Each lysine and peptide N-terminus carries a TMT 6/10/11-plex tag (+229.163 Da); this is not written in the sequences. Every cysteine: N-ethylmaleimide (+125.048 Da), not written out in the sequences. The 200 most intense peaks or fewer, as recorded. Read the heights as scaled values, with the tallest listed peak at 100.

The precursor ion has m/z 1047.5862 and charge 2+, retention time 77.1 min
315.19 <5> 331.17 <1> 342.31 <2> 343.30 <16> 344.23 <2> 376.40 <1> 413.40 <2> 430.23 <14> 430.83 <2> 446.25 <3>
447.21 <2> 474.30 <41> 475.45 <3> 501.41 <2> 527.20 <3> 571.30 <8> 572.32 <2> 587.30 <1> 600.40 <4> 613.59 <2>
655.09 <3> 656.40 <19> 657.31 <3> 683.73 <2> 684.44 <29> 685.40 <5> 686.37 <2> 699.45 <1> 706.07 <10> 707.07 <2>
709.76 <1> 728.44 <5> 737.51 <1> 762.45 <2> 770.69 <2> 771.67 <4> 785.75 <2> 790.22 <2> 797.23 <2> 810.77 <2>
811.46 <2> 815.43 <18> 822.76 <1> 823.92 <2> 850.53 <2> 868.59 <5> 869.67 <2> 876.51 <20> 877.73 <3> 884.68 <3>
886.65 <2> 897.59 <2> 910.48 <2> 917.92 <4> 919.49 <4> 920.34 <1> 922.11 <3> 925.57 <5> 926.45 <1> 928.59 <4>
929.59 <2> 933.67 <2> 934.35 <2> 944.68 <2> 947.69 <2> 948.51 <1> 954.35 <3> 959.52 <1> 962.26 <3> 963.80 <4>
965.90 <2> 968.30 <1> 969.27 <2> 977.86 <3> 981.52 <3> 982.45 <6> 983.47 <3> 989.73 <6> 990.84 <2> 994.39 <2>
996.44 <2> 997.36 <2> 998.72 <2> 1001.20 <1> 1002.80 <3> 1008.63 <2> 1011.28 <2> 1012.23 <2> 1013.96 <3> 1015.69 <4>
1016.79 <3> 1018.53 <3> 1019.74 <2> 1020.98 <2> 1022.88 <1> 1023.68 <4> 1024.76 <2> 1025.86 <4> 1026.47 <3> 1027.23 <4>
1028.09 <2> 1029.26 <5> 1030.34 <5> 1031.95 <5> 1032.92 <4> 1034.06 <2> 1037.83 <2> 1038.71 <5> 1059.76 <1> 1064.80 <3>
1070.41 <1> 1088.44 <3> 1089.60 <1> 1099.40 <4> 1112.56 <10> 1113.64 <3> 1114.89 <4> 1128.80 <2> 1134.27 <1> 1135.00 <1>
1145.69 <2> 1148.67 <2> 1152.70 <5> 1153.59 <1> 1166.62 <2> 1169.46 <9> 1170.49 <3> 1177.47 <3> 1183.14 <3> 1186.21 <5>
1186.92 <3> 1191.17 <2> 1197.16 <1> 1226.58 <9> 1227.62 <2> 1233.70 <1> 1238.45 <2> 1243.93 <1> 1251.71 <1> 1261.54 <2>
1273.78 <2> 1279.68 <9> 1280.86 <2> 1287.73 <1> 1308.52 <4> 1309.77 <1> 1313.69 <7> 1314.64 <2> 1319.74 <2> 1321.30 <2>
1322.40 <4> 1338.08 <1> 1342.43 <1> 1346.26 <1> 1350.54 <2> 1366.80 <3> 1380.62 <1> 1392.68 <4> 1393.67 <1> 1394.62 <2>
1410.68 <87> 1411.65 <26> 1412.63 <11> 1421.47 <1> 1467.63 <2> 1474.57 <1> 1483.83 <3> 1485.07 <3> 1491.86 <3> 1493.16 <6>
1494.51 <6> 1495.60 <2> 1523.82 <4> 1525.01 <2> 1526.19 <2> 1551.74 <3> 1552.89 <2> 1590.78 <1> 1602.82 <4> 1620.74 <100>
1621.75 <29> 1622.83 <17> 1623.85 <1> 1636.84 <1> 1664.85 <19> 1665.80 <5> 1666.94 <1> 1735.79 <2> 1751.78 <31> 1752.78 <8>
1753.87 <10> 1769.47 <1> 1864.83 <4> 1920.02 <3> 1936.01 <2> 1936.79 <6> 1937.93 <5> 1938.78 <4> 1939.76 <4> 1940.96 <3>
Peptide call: IMPLPSGGPSISQGLPASR
P(correct): 0.99
Modifications: only the fixed ones; Elemental formula: C89[13C]4H157N24[15N]O27S; Monoisotopic mass: 2093.1506 Da; Explained intensity: 60%; Bond coverage: 15 of 18; Organism: Mus musculus
Annotated peaks:
* 1620.74 = y17
* 1410.68 = y15
* 474.30 = b2
* 1751.78 = y18
* 684.44 = b4
* 1621.75 = y17+i
* 1411.65 = y15+i
* 876.51 = y18²⁺
* 1664.85 = b15
* 656.40 = a4
* 815.43 = y8
* 343.30 = b1
* 430.23 = y4
* 706.07 = y15²⁺
* 1112.56 = y11
* 1226.58 = y13
* 1279.68 = b11
* 1169.46 = y12
* 571.30 = b3
* 1752.78 = y18+i
* 1313.69 = y14
* 982.45 = b8
* 685.40 = b4+i
* 728.44 = y7
* 868.59 = b6
* 1665.80 = b15+i
* 925.57 = b7
* 1602.82 = y17-H2O
* 1392.68 = y15-H2O
* 600.40 = y6
* 983.47 = b8+i
* 1551.74 = b14
* 1920.02 = b18
* 1113.64 = y11+i
* 1170.49 = y12+i
* 446.25 = a2
* 475.45 = b2+i
* 1366.80 = b12
* 1166.62 = b10
* 869.67 = b6+i
* 910.48 = y9-H2O
* 1280.86 = b11+i
* 1227.62 = y13+i
* 1314.64 = y14+i
* 572.32 = b3+i
* 1552.89 = b14+i
* 926.45 = b7+i

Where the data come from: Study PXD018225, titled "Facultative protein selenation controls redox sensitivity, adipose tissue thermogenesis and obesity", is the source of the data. Taxonomy: Mus musculus. Protein cleavage by trypsin. Tandem mass spectra were obtained on LTQ Orbitrap Velos by means of CID fragmentation. Fragment tolerance: 0.5 m/z.